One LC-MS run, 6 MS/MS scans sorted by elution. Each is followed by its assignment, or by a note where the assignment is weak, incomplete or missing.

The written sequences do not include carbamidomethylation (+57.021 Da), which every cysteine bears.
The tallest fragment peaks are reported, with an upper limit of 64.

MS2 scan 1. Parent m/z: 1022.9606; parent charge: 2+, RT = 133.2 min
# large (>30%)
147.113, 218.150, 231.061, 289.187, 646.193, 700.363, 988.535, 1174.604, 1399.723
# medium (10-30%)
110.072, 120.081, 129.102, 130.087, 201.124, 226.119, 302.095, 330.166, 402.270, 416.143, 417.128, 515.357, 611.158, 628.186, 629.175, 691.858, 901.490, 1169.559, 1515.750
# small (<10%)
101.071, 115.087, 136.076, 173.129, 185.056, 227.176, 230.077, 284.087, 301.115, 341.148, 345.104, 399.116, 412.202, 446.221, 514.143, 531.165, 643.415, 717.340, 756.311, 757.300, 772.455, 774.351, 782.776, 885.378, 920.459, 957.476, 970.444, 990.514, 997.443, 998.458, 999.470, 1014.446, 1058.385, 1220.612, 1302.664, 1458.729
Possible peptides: {"DDAN[Deamidated]NDPQWSEEQLIAAK": "55%", "DDANN[Deamidated]DPQWSEEQLIAAK": "40%"}
The fragments leave the site open.
Taxon: Homo sapiens
Labelled peaks (top candidate): imm. Q 101.071, y1-18 129.102, y1-17 130.087, y1 147.113, y2-17 201.124, y2 218.150, internal PQ 226.119, internal LI 227.176, internal N[Deamidated]N 230.077, b2 231.061, b3-18 284.087, y3 289.187, internal AN[Deamidated]N 301.115, b3 302.095, internal DPQ 341.148, internal N[Deamidated]ND 345.104, b4-18 399.116, y4 402.270, internal DAN[Deamidated]N 416.143, b4 417.128, b5-17 514.143, y5 515.357, b5 531.165, b6-18 628.186, b6-17 629.175, y6 643.415, b6 646.193, y12-17^2 691.858, y12^2 700.363, y7 772.455, y8 901.490, y9 988.535, prec-17^2 1014.446, y10 1174.604, y11 1302.664, y12 1399.723

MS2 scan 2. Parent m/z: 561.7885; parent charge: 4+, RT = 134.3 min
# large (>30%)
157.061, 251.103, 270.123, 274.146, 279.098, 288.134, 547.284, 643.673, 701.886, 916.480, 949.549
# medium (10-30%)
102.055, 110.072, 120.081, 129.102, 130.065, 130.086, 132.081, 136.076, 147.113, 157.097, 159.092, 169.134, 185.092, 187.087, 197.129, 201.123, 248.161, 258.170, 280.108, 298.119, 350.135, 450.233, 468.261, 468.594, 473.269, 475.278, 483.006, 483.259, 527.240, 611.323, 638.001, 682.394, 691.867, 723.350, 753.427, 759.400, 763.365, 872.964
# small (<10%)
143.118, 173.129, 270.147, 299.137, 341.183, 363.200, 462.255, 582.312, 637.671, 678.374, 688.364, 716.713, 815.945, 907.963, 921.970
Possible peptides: {"EWPSNLDLRKELSEPSSTR": "99%"}
Mods: none; Share of listed intensity explained: 42%; Cleavages seen: 10 of 18; Taxon: Homo sapiens
Labelled peaks: a1 102.055, imm. W 159.092, y5^2 274.146, a2 288.134, b2-18 298.119, internal PSN 299.137, y3 363.200, y4 450.233, y12^3 468.261, y12^3 iso1 468.594, y17^4 483.006, y17^4 iso1 483.259, y5 547.284, y15^3 582.312, y16^3 611.323, y17^3 643.673, y12^2 701.886, y13^2 759.400, y7 763.365, y14^2 815.945, y15^2 872.964, y16-17^2 907.963, y16^2 916.480

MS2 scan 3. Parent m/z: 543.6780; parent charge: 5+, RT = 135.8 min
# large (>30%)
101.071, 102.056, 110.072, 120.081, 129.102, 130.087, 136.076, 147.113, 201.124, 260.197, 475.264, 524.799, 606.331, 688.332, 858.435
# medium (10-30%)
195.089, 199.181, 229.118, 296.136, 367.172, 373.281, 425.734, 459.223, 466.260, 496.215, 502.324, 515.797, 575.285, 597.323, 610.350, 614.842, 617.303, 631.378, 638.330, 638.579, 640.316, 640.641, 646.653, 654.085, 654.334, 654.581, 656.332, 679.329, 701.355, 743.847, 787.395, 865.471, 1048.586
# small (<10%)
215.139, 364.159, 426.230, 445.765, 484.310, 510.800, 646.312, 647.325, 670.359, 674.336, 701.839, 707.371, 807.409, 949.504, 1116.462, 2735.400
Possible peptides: {"TGHAEVVRVVYQPEHM[Oxidation]SFEELLK": "99%"}
Mods: oxidation on M16; Share of listed intensity explained: 74%; Cleavages seen: 16 of 22; Taxon: Homo sapiens
Labelled peaks: imm. Q 101.071, imm. E 102.056, imm. H 110.072, imm. F 120.081, y1-18 129.102, y1-17 130.087, imm. Y 136.076, y1 147.113, internal GH 195.089, internal EV-28 201.124, internal EV 229.118, y2 260.197, b3 296.136, internal PEH 364.159, b4 367.172, y3 373.281, b8^2 425.734, y11^3 459.223, b9-18^2 466.260, b9^2 475.264, y4-18 484.310, b5 496.215, y4 502.324, b10-18^2 515.797, b10^2 524.799, y9^2 575.285, b11-18^2 597.323, b11^2 606.331, b16^3 617.303, b17^3 646.312, y11-64^2 656.332, b12^2 670.359, y11-18^2 679.329, y11^2 688.332, y17^3 707.371, y12-17^2 743.847, y7 865.471, b10 1048.586

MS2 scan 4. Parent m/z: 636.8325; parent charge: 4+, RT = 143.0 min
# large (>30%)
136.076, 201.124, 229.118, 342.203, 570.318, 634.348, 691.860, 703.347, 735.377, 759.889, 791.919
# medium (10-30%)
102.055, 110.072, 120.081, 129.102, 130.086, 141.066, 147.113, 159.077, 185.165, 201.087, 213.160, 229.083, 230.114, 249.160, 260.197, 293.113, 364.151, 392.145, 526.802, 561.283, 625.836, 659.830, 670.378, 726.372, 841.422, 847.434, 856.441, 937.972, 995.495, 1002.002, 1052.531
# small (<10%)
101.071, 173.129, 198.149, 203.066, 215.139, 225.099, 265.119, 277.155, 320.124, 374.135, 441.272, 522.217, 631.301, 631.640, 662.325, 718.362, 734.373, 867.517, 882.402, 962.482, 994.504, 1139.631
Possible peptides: {"DLLVTGAYEISDQSGGAGGLRSHLK": "99%"}
Mods: none; Share of listed intensity explained: 73%; Cleavages seen: 15 of 24; Taxon: Homo sapiens
Labelled peaks: imm. Q 101.071, imm. E 102.055, imm. H 110.072, y1-18 129.102, y1-17 130.086, imm. Y 136.076, internal TG-18 141.066, y1 147.113, internal TG 159.077, internal LV-28 185.165, a2 201.124, internal SD 203.066, internal LV 213.160, internal SH 225.099, b2 229.118, internal TGA 230.114, y2 260.197, internal YE-28 265.119, internal YE 293.113, b3 342.203, internal AYE 364.151, b4 441.272, y11^2 526.802, y12^2 570.318, y13-17^2 625.836, y13^2 634.348, b7 670.378, y14^2 691.860, y15-18^2 726.372, y15^2 735.377, y16^2 791.919, y17-18^2 847.434, y17^2 856.441, y8 867.517, y18^2 937.972, b9 962.482, y20^2 1002.002, y21^2 1052.531, y12 1139.631

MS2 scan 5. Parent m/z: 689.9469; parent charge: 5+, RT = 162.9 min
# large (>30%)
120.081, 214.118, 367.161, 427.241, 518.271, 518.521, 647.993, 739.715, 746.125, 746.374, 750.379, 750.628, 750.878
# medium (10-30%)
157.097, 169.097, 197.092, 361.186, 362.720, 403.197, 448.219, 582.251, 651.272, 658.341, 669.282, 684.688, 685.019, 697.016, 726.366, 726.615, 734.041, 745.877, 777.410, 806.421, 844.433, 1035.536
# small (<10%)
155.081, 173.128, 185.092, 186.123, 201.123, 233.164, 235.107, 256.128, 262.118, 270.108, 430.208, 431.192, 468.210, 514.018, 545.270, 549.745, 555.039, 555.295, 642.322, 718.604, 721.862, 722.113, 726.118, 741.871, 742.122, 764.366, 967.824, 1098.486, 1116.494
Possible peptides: {"VNFSPPGDTNSLFPGTWYLERVDEQHRRK": "90%"}
Mods: none; Share of listed intensity explained: 54%; Cleavages seen: 13 of 28; Taxon: Homo sapiens
Labelled peaks: imm. F 120.081, internal PG 155.081, internal SP-28 157.097, internal SL-28 173.128, internal SP 185.092, a2 186.123, b2-17 197.092, internal SL 201.123, b2 214.118, internal FS 235.107, internal PGT 256.128, internal NF 262.118, internal PGD 270.108, b3 361.186, y5^2 362.720, internal PPGD 367.161, internal FPGT 403.197, y6^2 427.241, b4-18 430.208, b4-17 431.192, b4 448.219, internal PPGDT 468.210, b5 545.270, internal PPGDTN 582.251, b6 642.322, y15^3 658.341, y17^3 739.715, y18^3 777.410, y19^3 806.421, y20^3 844.433, y24^3 967.824, y16^2 1035.536, b11-18 1098.486, b11 1116.494

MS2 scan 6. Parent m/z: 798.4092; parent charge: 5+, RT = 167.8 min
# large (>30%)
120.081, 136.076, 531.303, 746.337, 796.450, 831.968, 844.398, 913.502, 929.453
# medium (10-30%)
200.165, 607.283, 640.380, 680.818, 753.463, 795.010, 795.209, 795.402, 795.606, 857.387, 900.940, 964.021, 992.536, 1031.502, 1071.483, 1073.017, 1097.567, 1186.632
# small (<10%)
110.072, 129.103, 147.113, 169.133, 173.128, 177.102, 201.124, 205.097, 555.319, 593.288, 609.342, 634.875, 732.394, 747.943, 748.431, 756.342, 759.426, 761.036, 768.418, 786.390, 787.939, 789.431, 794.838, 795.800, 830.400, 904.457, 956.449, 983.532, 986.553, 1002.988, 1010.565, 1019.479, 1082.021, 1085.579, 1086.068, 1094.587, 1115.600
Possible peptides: {"YQRVELN[Deamidated]DGHFMPVLGFGTYAPPEVPRNRAVEVTK": "80%", "YQ[Deamidated]RVELNDGHFMPVLGFGTYAPPEVPRNRAVEVTK": "5%"}
The fragments leave the site open.
Taxon: Homo sapiens
Labelled peaks (top candidate): imm. H 110.072, imm. F 120.081, y1-18 129.103, imm. Y 136.076, y1 147.113, internal VT-28 173.128, internal GF-28 177.102, internal VT 201.124, internal GF 205.097, y14^3 531.303, b10^2 607.283, y11^2 634.875, b11^2 680.818, b12^2 746.337, y14-17^2 787.939, b6 789.431, prec-17^5 795.010, prec-17^5 iso1 795.209, y14^2 796.450, y15^2 831.968, b14^2 844.398, b15^2 900.940, b7 904.457, y16^2 913.502, b16^2 929.453, y17^2 964.021, y18-18^2 983.532, y18^2 992.536, b17^2 1002.988, b8 1019.479, b18^2 1031.502, b19-18^2 1073.017, b19^2 1082.021, y20-18^2 1085.579, y20-17^2 1086.068, y20^2 1094.587

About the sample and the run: organism=Homo sapiens. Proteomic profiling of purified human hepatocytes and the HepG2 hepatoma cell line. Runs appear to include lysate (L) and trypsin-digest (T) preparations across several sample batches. Sample details: method: Q Exactive, LC-MS/MS. Peptides were generated by digestion with trypsin. The experiment used HCD for fragmentation.